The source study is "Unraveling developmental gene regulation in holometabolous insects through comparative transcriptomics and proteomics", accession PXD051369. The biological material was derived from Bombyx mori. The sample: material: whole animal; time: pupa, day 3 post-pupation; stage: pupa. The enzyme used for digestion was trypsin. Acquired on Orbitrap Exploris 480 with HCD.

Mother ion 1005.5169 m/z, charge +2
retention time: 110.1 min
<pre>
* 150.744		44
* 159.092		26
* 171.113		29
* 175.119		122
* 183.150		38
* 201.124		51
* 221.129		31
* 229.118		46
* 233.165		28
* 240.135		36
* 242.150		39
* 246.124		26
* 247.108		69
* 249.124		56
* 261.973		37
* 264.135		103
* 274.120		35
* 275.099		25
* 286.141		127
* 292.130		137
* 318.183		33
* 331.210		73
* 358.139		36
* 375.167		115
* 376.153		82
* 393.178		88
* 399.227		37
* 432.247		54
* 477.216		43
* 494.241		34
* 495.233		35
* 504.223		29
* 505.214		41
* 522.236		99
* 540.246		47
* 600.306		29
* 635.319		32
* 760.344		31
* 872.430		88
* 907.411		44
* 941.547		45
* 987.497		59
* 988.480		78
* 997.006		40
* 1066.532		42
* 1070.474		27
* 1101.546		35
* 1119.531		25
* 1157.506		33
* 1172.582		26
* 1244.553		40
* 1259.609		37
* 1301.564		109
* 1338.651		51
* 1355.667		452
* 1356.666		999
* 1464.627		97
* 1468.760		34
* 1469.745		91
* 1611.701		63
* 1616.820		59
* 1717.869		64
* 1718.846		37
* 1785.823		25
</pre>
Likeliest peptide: (+57.02)-RGEVYFYFYQQLLAR [0.25]
Precursor neutral mass: 2009.019 Da
Fragment ions:
- 175.119: y1
- 997.006: precursor-NH3²⁺
- 1119.531: b8